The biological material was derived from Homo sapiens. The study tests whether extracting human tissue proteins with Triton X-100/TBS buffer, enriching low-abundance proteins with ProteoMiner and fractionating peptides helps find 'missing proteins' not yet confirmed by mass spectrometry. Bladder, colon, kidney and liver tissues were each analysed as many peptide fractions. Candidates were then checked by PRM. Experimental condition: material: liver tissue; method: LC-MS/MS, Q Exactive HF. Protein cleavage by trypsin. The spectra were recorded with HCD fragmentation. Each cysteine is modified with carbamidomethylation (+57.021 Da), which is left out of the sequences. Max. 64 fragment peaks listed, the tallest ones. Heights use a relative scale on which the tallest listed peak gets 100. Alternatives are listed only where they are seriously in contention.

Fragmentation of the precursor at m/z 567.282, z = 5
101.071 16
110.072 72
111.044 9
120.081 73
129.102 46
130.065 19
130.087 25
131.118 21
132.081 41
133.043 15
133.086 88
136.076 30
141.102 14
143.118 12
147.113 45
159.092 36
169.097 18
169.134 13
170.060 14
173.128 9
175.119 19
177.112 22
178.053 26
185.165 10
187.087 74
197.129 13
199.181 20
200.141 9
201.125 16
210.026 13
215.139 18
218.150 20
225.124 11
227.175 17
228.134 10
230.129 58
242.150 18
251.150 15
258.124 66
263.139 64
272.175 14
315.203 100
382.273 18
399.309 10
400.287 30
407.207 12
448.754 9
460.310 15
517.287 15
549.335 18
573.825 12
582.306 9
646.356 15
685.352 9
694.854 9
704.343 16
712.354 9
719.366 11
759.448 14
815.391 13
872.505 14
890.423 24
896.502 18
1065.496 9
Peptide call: AWLQQYHN(deam)QCQEVLHHISMIPAK
Confidence: 0.25
Runners-up: AWLQQYHNQCQ(deam)EVLHHISMIPAK 0.15; AWLQQ(deam)YHNQCQEVLHHISMIPAK 0.15; AWLQQYHNQCQEVLHHISMIPAK via the M+1 peak 0.15; other 0.30
Neutral mass: 2831.374 Da
Labelled peaks (top candidate):
101.071 16 imm Q
110.072 72 imm H
111.044 9 unknown
120.081 73 unknown
129.102 46 y1-H2O
130.065 19 unknown
130.087 25 y1-NH3
131.118 21 unknown
132.081 41 unknown
133.043 15 imm C(cam)
133.086 88 unknown
136.076 30 imm Y
141.102 14 unknown
143.118 12 unknown
147.113 45 y1
159.092 36 imm W
169.097 18 unknown
169.134 13 unknown
170.060 14 unknown
173.128 9 unknown
175.119 19 unknown
177.112 22 unknown
178.053 26 unknown
185.165 10 unknown
187.087 74 unknown
197.129 13 unknown
199.181 20 unknown
200.141 9 y2-H2O
201.125 16 y2-NH3
210.026 13 unknown
215.139 18 unknown
218.150 20 y2
225.124 11 unknown
227.175 17 unknown
228.134 10 unknown
230.129 58 a2
242.150 18 unknown
251.150 15 unknown
258.124 66 b2
263.139 64 unknown
272.175 14 unknown
315.203 100 y3
382.273 18 unknown
399.309 10 unknown
400.287 30 unknown
407.207 12 unknown
448.754 9 y8(2+)
460.310 15 unknown
517.287 15 y9(2+)
549.335 18 unknown
573.825 12 y10(2+)
582.306 9 unknown
646.356 15 y6
685.352 9 unknown
694.854 9 unknown
704.343 16 unknown
712.354 9 unknown
719.366 11 unknown
759.448 14 y7
815.391 13 unknown
872.505 14 unknown
890.423 24 unknown
896.502 18 y8
1065.496 9 unknown